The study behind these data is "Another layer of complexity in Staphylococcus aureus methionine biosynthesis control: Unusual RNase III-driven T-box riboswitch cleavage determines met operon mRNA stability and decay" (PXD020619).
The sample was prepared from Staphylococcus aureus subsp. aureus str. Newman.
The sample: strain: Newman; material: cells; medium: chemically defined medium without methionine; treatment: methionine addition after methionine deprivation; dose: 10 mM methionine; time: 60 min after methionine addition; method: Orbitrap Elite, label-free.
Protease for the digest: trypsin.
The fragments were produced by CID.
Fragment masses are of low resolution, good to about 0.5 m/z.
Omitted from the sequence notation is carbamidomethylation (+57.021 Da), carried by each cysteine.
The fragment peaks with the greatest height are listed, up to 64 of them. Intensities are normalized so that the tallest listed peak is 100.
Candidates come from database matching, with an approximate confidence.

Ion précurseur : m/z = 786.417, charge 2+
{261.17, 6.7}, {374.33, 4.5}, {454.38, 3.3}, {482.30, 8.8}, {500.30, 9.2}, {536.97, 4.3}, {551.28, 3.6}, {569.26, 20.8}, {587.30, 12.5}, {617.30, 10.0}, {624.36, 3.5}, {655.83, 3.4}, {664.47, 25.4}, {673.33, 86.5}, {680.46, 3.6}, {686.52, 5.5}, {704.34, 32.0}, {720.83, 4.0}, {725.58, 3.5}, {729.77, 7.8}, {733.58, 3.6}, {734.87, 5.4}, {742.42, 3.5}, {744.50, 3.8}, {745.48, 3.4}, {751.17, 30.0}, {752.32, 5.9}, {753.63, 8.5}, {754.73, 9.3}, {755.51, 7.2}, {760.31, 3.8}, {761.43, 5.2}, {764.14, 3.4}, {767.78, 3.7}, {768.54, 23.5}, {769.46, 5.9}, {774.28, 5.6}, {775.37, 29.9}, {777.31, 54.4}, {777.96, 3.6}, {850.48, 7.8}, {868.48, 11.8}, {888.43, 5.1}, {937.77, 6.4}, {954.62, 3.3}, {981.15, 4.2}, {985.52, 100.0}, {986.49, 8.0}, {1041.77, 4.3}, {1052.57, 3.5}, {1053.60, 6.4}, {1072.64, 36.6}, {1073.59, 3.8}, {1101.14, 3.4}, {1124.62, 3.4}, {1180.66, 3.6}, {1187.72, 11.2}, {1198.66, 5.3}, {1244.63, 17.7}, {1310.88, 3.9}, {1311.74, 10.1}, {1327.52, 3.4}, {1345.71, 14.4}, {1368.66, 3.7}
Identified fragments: -
Call: not identified